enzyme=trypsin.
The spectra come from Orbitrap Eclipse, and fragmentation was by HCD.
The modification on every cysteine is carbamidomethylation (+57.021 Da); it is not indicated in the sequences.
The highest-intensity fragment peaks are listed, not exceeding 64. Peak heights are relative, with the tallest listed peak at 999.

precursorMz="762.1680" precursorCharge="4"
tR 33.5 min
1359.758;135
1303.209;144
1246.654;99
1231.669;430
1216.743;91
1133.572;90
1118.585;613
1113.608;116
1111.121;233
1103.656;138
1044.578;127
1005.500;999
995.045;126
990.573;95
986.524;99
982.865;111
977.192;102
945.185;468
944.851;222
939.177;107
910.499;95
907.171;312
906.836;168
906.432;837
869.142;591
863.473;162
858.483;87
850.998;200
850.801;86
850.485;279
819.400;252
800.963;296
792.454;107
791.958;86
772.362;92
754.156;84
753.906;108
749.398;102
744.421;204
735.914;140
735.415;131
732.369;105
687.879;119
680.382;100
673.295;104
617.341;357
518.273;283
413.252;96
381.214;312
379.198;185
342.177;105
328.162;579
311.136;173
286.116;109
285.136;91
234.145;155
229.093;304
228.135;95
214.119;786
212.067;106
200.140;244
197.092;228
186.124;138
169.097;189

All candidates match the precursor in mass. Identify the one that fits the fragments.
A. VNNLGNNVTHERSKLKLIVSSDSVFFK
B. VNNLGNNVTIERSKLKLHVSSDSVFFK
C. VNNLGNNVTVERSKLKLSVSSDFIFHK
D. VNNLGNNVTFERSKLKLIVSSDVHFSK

Best fit: D

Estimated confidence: 0.99
Ions assigned: {"186.124": "a2", "197.092": "b2-NH3", "200.140": "internal NL-CO", "214.119": "b2", "228.135": "internal NL", "229.093": "internal NN", "234.145": "y2", "285.136": "internal HF", "286.116": "internal GNN", "311.136": "b3-NH3", "328.162": "b3", "342.177": "internal NNL", "381.214": "y3", "518.273": "y4", "617.341": "y5", "680.382": "y12++", "732.369": "y6", "792.454": "y14-NH3++", "819.400": "y7", "869.142": "y23+++", "906.432": "y8", "906.836": "y24+++", "907.171": "y24+++ isotope", "944.851": "y25+++", "945.185": "y25+++ isotope", "982.865": "y26+++", "1005.500": "y9", "1111.121": "y19++", "1118.585": "y10", "1231.669": "y11", "1303.209": "y23++", "1359.758": "y12"}